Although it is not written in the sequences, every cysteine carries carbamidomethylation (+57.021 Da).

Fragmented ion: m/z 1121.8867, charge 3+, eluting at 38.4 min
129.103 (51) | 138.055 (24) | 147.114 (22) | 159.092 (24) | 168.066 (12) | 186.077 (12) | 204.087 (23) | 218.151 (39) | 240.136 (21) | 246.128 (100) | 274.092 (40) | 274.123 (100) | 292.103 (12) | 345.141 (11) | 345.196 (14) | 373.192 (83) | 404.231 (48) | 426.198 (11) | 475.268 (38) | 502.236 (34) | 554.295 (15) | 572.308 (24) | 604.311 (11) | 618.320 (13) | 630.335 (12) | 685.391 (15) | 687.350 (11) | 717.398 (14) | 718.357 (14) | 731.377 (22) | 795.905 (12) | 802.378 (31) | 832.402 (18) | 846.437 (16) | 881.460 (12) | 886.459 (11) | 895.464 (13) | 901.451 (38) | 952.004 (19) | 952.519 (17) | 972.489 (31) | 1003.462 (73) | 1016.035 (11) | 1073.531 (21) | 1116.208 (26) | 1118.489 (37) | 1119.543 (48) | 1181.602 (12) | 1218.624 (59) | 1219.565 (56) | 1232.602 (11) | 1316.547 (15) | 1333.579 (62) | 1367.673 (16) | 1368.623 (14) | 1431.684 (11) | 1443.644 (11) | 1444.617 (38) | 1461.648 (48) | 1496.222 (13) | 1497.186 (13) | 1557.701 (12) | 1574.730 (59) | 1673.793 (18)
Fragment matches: 147.114 -> y1, 218.151 -> y2, 404.231 -> y3, 475.268 -> y4, 604.311 -> y5, 718.357 -> y6, 832.402 -> y7, 1003.462 -> y9, 1118.489 -> y10, 1333.579 -> y12, 1461.648 -> y13, 1574.730 -> y14, 1673.793 -> y15, 1367.673 -> y25(2+), 1496.222 -> y27(2+), 274.123 -> b2, 373.192 -> b3, 502.236 -> b4, 630.335 -> b5, 687.350 -> b6, 802.378 -> b7, 901.451 -> b8, 972.489 -> b9, 1119.543 -> b10, 1218.624 -> b11, 731.377 -> b13(2+), 895.464 -> b16(2+), 952.004 -> b17(2+), 1016.035 -> b18(2+), 129.103 -> y1-H2O, 1316.547 -> y12-NH3, 1443.644 -> y13-H2O, 1444.617 -> y13-NH3, 1557.701 -> y14-NH3, 886.459 -> b16-H2O(2+), 246.128 -> a2, 345.196 -> a3, 1116.208 -> p-NH3(3+), 345.141 -> int. DQT, 159.092 -> imm W
Candidate sequences: {"CLVEKGDVAFVKDQTVIQNTDGNNNEAWAK": 0.99}
Mods: only the fixed ones
Molecular formula: C144H227N41O50S
Monoisotopic mass: 3362.6201 Da
Matched intensity: 76%
Bonds covered: 24 of 29
Taxon: Bos taurus
Neutral mass: 3362.638 Da

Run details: The sample is from Homo sapiens. Recorded for this sample: material: conditioned medium; extract: GFP-trap immunoprecipitation after DTBP cross-linking. Protein digestion was performed with trypsin. Acquisition details: instrument Q Exactive HF, fragmentation HCD.